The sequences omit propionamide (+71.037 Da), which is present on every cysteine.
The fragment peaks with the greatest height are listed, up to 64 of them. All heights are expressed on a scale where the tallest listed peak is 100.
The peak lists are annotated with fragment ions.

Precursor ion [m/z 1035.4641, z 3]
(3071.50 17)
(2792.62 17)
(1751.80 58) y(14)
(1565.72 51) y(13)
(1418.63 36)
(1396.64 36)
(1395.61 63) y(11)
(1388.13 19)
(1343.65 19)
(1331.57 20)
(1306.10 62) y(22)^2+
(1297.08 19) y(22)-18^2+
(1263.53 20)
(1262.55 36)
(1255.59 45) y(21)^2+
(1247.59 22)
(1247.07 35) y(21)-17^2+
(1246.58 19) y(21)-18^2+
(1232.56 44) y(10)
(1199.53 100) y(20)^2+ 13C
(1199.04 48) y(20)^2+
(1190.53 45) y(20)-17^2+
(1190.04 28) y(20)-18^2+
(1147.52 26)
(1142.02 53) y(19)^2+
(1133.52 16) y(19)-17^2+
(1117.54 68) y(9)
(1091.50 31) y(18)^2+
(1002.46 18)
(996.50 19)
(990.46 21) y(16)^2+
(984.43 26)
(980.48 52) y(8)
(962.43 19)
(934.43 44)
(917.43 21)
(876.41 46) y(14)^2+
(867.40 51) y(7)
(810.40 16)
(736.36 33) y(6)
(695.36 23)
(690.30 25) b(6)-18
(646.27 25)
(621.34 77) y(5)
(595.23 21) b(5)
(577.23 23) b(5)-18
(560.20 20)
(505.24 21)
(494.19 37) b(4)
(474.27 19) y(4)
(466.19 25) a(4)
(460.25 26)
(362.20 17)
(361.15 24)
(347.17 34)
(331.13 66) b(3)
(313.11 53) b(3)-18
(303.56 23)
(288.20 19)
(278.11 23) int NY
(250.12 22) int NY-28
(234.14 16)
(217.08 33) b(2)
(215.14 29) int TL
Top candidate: DTNYTLNTDSLDWGLYDHLMDFLADR [90%]
Monoisotopic mass: 3103.3869 Da | Precursor mass error: -5.3 ppm | Share of listed intensity explained: 68% | Backbone bonds with an ion: 18 of 25 | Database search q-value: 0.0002 | Source protein: Complement component 1 Q subcomponent-binding protein, mitochondrial (C1QBP, Q3T0B6) | Observed mass: 3103.370 Da | Residues whose order the peaks leave open: D1-T2, D9-S10, L11-D12, G14-L15, L23-R26

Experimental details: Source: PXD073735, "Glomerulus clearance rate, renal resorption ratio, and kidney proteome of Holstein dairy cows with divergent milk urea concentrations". Taxonomy: Bos taurus. Sample conditions: strain: German Holstein; material: kidney cortex and medulla; medium: total mixed ration, 15% crude protein. Digestion protease: trypsin. What were the spectra measured on? Q Exactive HF.